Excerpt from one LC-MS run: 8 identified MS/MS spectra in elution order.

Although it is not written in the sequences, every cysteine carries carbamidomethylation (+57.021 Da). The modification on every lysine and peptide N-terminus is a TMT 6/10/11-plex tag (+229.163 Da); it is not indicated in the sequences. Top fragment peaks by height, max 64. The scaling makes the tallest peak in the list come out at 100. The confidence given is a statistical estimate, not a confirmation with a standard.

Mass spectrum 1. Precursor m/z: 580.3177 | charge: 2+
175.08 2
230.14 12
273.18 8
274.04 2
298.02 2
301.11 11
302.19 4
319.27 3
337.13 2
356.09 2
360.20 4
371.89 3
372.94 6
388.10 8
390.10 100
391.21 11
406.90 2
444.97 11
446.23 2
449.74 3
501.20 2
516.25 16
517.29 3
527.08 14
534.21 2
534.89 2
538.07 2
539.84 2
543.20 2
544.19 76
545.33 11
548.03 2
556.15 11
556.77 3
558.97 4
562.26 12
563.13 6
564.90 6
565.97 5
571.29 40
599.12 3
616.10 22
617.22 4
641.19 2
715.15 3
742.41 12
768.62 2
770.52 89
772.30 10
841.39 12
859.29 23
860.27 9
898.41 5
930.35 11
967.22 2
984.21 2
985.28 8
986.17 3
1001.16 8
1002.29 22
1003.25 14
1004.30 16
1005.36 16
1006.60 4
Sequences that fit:
  ASGVPEAGSR (confidence 0.99)
Chemical formula: C45[13C]4H83N14[15N]O17
From protein: Protein shisa-6 (Shisa6, Q3UH99)
Order not fixed by the main ion series: G3-V4
Marked peaks:
175.08 2 = y1
230.14 12 = ?
273.18 8 = a1
274.04 2 = ?
298.02 2 = ?
301.11 11 = b1
302.19 4 = ?
319.27 3 = ?
337.13 2 = ?
356.09 2 = ?
360.20 4 = a2
371.89 3 = ?
372.94 6 = ?
388.10 8 = b2
390.10 100 = y4
391.21 11 = y4 iso1
406.90 2 = ?
444.97 11 = ?
446.23 2 = ?
449.74 3 = ?
501.20 2 = y5-H2O
516.25 16 = a4
517.29 3 = ?
527.08 14 = ?
534.21 2 = ?
534.89 2 = ?
538.07 2 = ?
539.84 2 = ?
543.20 2 = ?
544.19 76 = b4
545.33 11 = b4 iso1
548.03 2 = ?
556.15 11 = ?
556.77 3 = ?
558.97 4 = ?
562.26 12 = ?
563.13 6 = ?
564.90 6 = ?
565.97 5 = ?
571.29 40 = parent-H2O²⁺
599.12 3 = y6-NH3
616.10 22 = y6
617.22 4 = y6 iso1
641.19 2 = b5
715.15 3 = ?
742.41 12 = ?
768.62 2 = ?
770.52 89 = ?
772.30 10 = y8
841.39 12 = b7
859.29 23 = y9
860.27 9 = y9 iso1
898.41 5 = b8
930.35 11 = ?
967.22 2 = ?
984.21 2 = ?
985.28 8 = b9
986.17 3 = b9 iso1
1001.16 8 = ?
1002.29 22 = ?
1003.25 14 = ?
1004.30 16 = ?
1005.36 16 = ?
1006.60 4 = ?

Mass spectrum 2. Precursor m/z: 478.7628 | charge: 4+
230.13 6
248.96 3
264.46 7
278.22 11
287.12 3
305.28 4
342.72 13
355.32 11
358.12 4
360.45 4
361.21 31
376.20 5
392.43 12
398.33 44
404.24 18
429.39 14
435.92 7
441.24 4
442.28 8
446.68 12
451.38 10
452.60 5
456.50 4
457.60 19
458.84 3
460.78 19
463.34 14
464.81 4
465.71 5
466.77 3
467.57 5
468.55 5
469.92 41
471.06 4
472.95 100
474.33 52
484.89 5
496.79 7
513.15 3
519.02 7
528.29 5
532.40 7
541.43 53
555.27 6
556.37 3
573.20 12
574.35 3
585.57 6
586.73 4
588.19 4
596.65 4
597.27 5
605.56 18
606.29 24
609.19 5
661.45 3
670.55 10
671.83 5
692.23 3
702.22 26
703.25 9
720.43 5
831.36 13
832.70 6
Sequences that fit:
  QNTEEHSLRDPK (confidence 0.98)
Chemical formula: C75[13C]8H136N22[15N]2O27
From protein: Zinc transporter ZIP12 (Slc39a12, Q5FWH7)
Order not fixed by the main ion series: Q1-T3, L8-R9, D10-P11
Marked peaks:
230.13 6 = ?
248.96 3 = ?
264.46 7 = ?
278.22 11 = ?
287.12 3 = ?
305.28 4 = ?
342.72 13 = ?
355.32 11 = ?
358.12 4 = ?
360.45 4 = ?
361.21 31 = y7³⁺
376.20 5 = y1
392.43 12 = ?
398.33 44 = ?
404.24 18 = y8³⁺
429.39 14 = y5²⁺
435.92 7 = ?
441.24 4 = ?
442.28 8 = ?
446.68 12 = ?
451.38 10 = ?
452.60 5 = ?
456.50 4 = ?
457.60 19 = ?
458.84 3 = ?
460.78 19 = ?
463.34 14 = ?
464.81 4 = ?
465.71 5 = ?
466.77 3 = ?
467.57 5 = ?
468.55 5 = ?
469.92 41 = ?
471.06 4 = ?
472.95 100 = y6²⁺
474.33 52 = parent-H2O⁴⁺
484.89 5 = ?
496.79 7 = ?
513.15 3 = ?
519.02 7 = ?
528.29 5 = ?
532.40 7 = ?
541.43 53 = y7²⁺
555.27 6 = ?
556.37 3 = ?
573.20 12 = b3
574.35 3 = b3 iso1
585.57 6 = ?
586.73 4 = ?
588.19 4 = y3
596.65 4 = ?
597.27 5 = ?
605.56 18 = ?
606.29 24 = y8²⁺
609.19 5 = ?
661.45 3 = ?
670.55 10 = y9²⁺
671.83 5 = ?
692.23 3 = ?
702.22 26 = b4
703.25 9 = b4 iso1
720.43 5 = ?
831.36 13 = b5
832.70 6 = ?

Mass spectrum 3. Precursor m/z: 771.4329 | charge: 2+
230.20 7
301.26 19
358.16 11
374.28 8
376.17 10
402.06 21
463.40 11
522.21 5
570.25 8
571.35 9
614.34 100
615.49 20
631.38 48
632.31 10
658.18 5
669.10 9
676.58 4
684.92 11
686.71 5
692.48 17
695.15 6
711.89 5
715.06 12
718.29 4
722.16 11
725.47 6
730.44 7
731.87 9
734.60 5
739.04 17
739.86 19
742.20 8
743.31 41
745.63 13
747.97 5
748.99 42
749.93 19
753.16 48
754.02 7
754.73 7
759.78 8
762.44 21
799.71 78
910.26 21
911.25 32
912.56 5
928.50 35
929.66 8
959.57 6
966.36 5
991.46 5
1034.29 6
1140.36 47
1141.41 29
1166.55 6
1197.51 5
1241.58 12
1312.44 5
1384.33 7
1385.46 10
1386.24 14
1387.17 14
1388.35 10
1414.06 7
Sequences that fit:
  ATPDEPAPASK (confidence 0.99)
Chemical formula: C62[13C]8H114N14[15N]2O22
From protein: Rho guanine nucleotide exchange factor 17 (Arhgef17, Q80U35)
Order not fixed by the main ion series: P6-A7, P8-A9
Marked peaks:
230.20 7 = ?
301.26 19 = b1
358.16 11 = y1-H2O
374.28 8 = a2
376.17 10 = y1
402.06 21 = b2
463.40 11 = y2
522.21 5 = y8²⁺
570.25 8 = ?
571.35 9 = ?
614.34 100 = b4
615.49 20 = b4 iso1
631.38 48 = y4
632.31 10 = y4 iso1
658.18 5 = ?
669.10 9 = ?
676.58 4 = ?
684.92 11 = ?
686.71 5 = ?
692.48 17 = ?
695.15 6 = ?
711.89 5 = ?
715.06 12 = ?
718.29 4 = ?
722.16 11 = ?
725.47 6 = b5-H2O
730.44 7 = ?
731.87 9 = ?
734.60 5 = ?
739.04 17 = ?
739.86 19 = ?
742.20 8 = ?
743.31 41 = b5
745.63 13 = ?
747.97 5 = ?
748.99 42 = ?
749.93 19 = ?
753.16 48 = ?
754.02 7 = ?
754.73 7 = ?
759.78 8 = ?
762.44 21 = parent-H2O²⁺
799.71 78 = y6
910.26 21 = ?
911.25 32 = b7
912.56 5 = ?
928.50 35 = y7
929.66 8 = y7 iso1
959.57 6 = ?
966.36 5 = ?
991.46 5 = b8-NH3
1034.29 6 = ?
1140.36 47 = y9
1141.41 29 = y9 iso1
1166.55 6 = b10
1197.51 5 = ?
1241.58 12 = y10
1312.44 5 = ?
1384.33 7 = ?
1385.46 10 = ?
1386.24 14 = ?
1387.17 14 = ?
1388.35 10 = ?
1414.06 7 = ?

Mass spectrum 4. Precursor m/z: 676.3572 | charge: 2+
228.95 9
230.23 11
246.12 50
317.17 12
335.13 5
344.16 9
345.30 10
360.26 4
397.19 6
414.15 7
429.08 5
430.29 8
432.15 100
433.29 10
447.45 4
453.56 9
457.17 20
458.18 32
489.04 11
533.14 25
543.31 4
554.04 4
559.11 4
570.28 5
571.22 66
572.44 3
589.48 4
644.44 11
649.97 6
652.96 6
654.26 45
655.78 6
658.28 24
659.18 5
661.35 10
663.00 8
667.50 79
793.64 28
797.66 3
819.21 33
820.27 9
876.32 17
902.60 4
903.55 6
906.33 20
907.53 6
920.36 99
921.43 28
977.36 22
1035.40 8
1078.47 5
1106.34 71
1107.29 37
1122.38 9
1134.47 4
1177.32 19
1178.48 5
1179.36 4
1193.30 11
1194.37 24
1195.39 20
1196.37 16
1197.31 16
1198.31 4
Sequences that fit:
  SDTPYLAEAR (confidence 0.99)
Chemical formula: C56[13C]4H95N14[15N]O20
Order not fixed by the main ion series: P4-Y5
Marked peaks:
228.95 9 = y2-NH3
230.23 11 = ?
246.12 50 = y2
317.17 12 = b1
335.13 5 = ?
344.16 9 = ?
345.30 10 = ?
360.26 4 = ?
397.19 6 = ?
414.15 7 = b2-H2O
429.08 5 = y4-NH3
430.29 8 = ?
432.15 100 = b2
433.29 10 = b2 iso1
447.45 4 = ?
453.56 9 = ?
457.17 20 = ?
458.18 32 = ?
489.04 11 = ?
533.14 25 = b3
543.31 4 = ?
554.04 4 = ?
559.11 4 = y5
570.28 5 = ?
571.22 66 = ?
572.44 3 = ?
589.48 4 = ?
644.44 11 = ?
649.97 6 = ?
652.96 6 = ?
654.26 45 = ?
655.78 6 = ?
658.28 24 = ?
659.18 5 = ?
661.35 10 = ?
663.00 8 = ?
667.50 79 = parent-H2O²⁺
793.64 28 = ?
797.66 3 = ?
819.21 33 = y7
820.27 9 = y7 iso1
876.32 17 = ?
902.60 4 = ?
903.55 6 = ?
906.33 20 = b6
907.53 6 = b6 iso1
920.36 99 = y8
921.43 28 = y8 iso1
977.36 22 = b7
1035.40 8 = y9
1078.47 5 = a8
1106.34 71 = b8
1107.29 37 = b8 iso1
1122.38 9 = ?
1134.47 4 = ?
1177.32 19 = b9
1178.48 5 = b9 iso1
1179.36 4 = ?
1193.30 11 = ?
1194.37 24 = ?
1195.39 20 = ?
1196.37 16 = ?
1197.31 16 = ?
1198.31 4 = ?

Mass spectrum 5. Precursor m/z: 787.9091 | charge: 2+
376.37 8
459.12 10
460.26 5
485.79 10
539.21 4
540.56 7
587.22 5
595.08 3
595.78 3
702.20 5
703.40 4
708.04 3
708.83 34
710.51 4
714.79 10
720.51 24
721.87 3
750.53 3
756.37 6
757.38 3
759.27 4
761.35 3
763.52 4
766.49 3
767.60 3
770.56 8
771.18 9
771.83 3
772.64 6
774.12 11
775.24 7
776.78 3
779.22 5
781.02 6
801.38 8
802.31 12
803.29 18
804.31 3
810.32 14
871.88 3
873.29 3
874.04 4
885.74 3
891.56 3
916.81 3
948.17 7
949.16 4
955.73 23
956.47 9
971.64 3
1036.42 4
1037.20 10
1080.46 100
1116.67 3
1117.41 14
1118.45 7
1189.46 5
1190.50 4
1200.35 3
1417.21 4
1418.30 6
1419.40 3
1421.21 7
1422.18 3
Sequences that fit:
  GGDAEDVYYK (confidence 0.90)
Chemical formula: C65[13C]8H109N13[15N]2O23
From protein: Adhesion G protein-coupled receptor L3 (Adgrl3, Q80TS3)
Order not fixed by the main ion series: G1-D3, A4-D6
Marked peaks:
376.37 8 = y1
459.12 10 = b3
460.26 5 = ?
485.79 10 = ?
539.21 4 = y2
540.56 7 = ?
587.22 5 = ?
595.08 3 = ?
595.78 3 = ?
702.20 5 = y3
703.40 4 = ?
708.04 3 = ?
708.83 34 = ?
710.51 4 = ?
714.79 10 = ?
720.51 24 = ?
721.87 3 = ?
750.53 3 = ?
756.37 6 = b6-H2O
757.38 3 = b6-H2O iso1
759.27 4 = ?
761.35 3 = ?
763.52 4 = ?
766.49 3 = ?
767.60 3 = ?
770.56 8 = ?
771.18 9 = ?
771.83 3 = ?
772.64 6 = ?
774.12 11 = b6
775.24 7 = b6 iso1
776.78 3 = ?
779.22 5 = ?
781.02 6 = ?
801.38 8 = y4
802.31 12 = ?
803.29 18 = ?
804.31 3 = ?
810.32 14 = ?
871.88 3 = ?
873.29 3 = b7
874.04 4 = ?
885.74 3 = ?
891.56 3 = ?
916.81 3 = ?
948.17 7 = ?
949.16 4 = ?
955.73 23 = ?
956.47 9 = ?
971.64 3 = ?
1036.42 4 = b8
1037.20 10 = ?
1080.46 100 = ?
1116.67 3 = ?
1117.41 14 = ?
1118.45 7 = ?
1189.46 5 = ?
1190.50 4 = ?
1200.35 3 = ?
1417.21 4 = ?
1418.30 6 = ?
1419.40 3 = ?
1421.21 7 = ?
1422.18 3 = ?

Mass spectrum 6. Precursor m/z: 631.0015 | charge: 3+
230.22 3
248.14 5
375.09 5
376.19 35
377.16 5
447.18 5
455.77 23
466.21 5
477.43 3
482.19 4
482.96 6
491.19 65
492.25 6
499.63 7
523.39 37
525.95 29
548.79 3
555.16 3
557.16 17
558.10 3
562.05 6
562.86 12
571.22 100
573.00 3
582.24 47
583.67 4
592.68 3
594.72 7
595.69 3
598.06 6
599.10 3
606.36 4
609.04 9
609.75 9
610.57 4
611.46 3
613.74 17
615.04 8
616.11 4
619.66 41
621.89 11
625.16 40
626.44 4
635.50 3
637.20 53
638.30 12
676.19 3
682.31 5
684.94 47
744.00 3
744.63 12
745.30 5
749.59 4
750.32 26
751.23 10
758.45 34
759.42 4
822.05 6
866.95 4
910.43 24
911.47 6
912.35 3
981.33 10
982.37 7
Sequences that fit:
  VHSENNACINFK (confidence 0.99)
Chemical formula: C76[13C]8H133N21[15N]2O24S
Order not fixed by the main ion series: V1-H2, S3-E4, N5-C8
Marked peaks:
230.22 3 = ?
248.14 5 = ?
375.09 5 = ?
376.19 35 = y1
377.16 5 = y1 iso1
447.18 5 = ?
455.77 23 = b6²⁺ or y5²⁺
466.21 5 = b2
477.43 3 = ?
482.19 4 = ?
482.96 6 = ?
491.19 65 = y6²⁺ or b7²⁺
492.25 6 = ?
499.63 7 = ?
523.39 37 = y2
525.95 29 = ?
548.79 3 = ?
555.16 3 = ?
557.16 17 = ?
558.10 3 = ?
562.05 6 = ?
562.86 12 = ?
571.22 100 = b8²⁺
573.00 3 = ?
582.24 47 = ?
583.67 4 = ?
592.68 3 = ?
594.72 7 = ?
595.69 3 = ?
598.06 6 = ?
599.10 3 = ?
606.36 4 = ?
609.04 9 = ?
609.75 9 = ?
610.57 4 = ?
611.46 3 = ?
613.74 17 = ?
615.04 8 = ?
616.11 4 = ?
619.66 41 = ?
621.89 11 = ?
625.16 40 = parent-H2O³⁺
626.44 4 = ?
635.50 3 = ?
637.20 53 = y3
638.30 12 = y3 iso1
676.19 3 = ?
682.31 5 = b4
684.94 47 = b10²⁺
744.00 3 = ?
744.63 12 = ?
745.30 5 = ?
749.59 4 = ?
750.32 26 = y4
751.23 10 = y4 iso1
758.45 34 = b11²⁺
759.42 4 = ?
822.05 6 = ?
866.95 4 = ?
910.43 24 = y5 or b6
911.47 6 = ?
912.35 3 = ?
981.33 10 = y6 or b7
982.37 7 = ?

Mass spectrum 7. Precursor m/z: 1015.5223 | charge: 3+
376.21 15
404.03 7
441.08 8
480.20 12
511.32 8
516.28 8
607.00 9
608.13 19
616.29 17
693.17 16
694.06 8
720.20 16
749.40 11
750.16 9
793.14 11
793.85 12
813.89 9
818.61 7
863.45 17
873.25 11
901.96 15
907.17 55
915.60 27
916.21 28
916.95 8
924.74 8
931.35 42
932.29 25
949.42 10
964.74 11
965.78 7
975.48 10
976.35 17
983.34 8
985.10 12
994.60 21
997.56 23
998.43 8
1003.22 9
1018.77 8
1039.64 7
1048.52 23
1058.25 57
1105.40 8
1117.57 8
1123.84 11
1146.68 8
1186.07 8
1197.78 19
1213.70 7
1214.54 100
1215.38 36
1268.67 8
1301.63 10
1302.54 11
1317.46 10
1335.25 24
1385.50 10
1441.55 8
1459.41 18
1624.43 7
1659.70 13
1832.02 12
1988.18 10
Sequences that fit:
  RDDGQASVPTEISGTSPVSPNTQDK (confidence 0.99)
Chemical formula: C121[13C]8H212N34[15N]2O48
From protein: Bridge-like lipid transfer protein family member 1 (Bltp1, A2AAE1)
Order not fixed by the main ion series: R1-D3, G4-S7, P9-E11, I12-S13, G14-T15, V18-S19, P20-N21, Q23-D24
Marked peaks:
376.21 15 = y1
404.03 7 = ?
441.08 8 = ?
480.20 12 = b7²⁺
511.32 8 = ?
516.28 8 = ?
607.00 9 = ?
608.13 19 = ?
616.29 17 = b3
693.17 16 = b11²⁺
694.06 8 = ?
720.20 16 = y4
749.40 11 = ?
750.16 9 = ?
793.14 11 = ?
793.85 12 = b13²⁺
813.89 9 = ?
818.61 7 = ?
863.45 17 = b15-H2O²⁺
873.25 11 = ?
901.96 15 = ?
907.17 55 = b16-H2O²⁺ or b16-NH3²⁺
915.60 27 = ?
916.21 28 = b16²⁺
916.95 8 = ?
924.74 8 = ?
931.35 42 = y6
932.29 25 = y6 iso1
949.42 10 = ?
964.74 11 = b17²⁺
965.78 7 = ?
975.48 10 = ?
976.35 17 = ?
983.34 8 = ?
985.10 12 = y17-H2O²⁺
994.60 21 = ?
997.56 23 = ?
998.43 8 = ?
1003.22 9 = ?
1018.77 8 = ?
1039.64 7 = ?
1048.52 23 = b19-H2O²⁺
1058.25 57 = b8
1105.40 8 = ?
1117.57 8 = y8
1123.84 11 = ?
1146.68 8 = ?
1186.07 8 = ?
1197.78 19 = ?
1213.70 7 = b22²⁺
1214.54 100 = y9
1215.38 36 = y9 iso1
1268.67 8 = b23-H2O²⁺
1301.63 10 = y10
1302.54 11 = ?
1317.46 10 = ?
1335.25 24 = b24²⁺
1385.50 10 = b11
1441.55 8 = y12-H2O
1459.41 18 = y12
1624.43 7 = ?
1659.70 13 = y14
1832.02 12 = ?
1988.18 10 = ?

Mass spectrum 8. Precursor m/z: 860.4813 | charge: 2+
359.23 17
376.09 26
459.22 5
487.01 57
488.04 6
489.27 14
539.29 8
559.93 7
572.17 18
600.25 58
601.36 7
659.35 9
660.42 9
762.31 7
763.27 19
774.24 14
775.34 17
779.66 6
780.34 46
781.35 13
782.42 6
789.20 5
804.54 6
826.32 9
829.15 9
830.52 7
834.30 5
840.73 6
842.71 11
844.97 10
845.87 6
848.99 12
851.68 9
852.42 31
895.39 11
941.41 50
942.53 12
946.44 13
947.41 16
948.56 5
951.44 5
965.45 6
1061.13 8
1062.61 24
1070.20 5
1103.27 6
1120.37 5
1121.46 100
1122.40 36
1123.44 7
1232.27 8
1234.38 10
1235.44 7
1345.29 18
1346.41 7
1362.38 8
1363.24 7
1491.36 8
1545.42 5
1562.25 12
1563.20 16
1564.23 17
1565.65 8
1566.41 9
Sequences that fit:
  SENVDSAEAVLK (confidence 0.90)
Chemical formula: C68[13C]8H128N16[15N]2O26
Order not fixed by the main ion series: S1-D5, S6-V10
Marked peaks:
359.23 17 = y1-NH3
376.09 26 = y1
459.22 5 = ?
487.01 57 = ?
488.04 6 = ?
489.27 14 = y2
539.29 8 = ?
559.93 7 = ?
572.17 18 = ?
600.25 58 = ?
601.36 7 = ?
659.35 9 = y4 or b4
660.42 9 = ?
762.31 7 = ?
763.27 19 = ?
774.24 14 = b5
775.34 17 = ?
779.66 6 = ?
780.34 46 = ?
781.35 13 = ?
782.42 6 = ?
789.20 5 = ?
804.54 6 = ?
826.32 9 = ?
829.15 9 = ?
830.52 7 = ?
834.30 5 = ?
840.73 6 = ?
842.71 11 = ?
844.97 10 = ?
845.87 6 = ?
848.99 12 = ?
851.68 9 = parent-H2O²⁺
852.42 31 = parent-NH3²⁺
895.39 11 = ?
941.41 50 = ?
942.53 12 = ?
946.44 13 = y7
947.41 16 = ?
948.56 5 = ?
951.44 5 = ?
965.45 6 = ?
1061.13 8 = ?
1062.61 24 = ?
1070.20 5 = ?
1103.27 6 = ?
1120.37 5 = ?
1121.46 100 = ?
1122.40 36 = ?
1123.44 7 = ?
1232.27 8 = ?
1234.38 10 = ?
1235.44 7 = ?
1345.29 18 = ?
1346.41 7 = ?
1362.38 8 = ?
1363.24 7 = ?
1491.36 8 = ?
1545.42 5 = ?
1562.25 12 = ?
1563.20 16 = ?
1564.23 17 = ?
1565.65 8 = ?
1566.41 9 = ?

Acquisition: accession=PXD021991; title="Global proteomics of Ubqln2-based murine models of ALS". The study's record names Homo sapiens and Mus musculus. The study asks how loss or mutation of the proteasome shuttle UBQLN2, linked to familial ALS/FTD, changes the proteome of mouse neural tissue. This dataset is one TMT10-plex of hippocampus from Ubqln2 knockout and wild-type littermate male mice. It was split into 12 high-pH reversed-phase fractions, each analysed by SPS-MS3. Proteolytic enzyme: trypsin. Fragmentation = CID. MS2 resolution: low (0.5 m/z tolerance).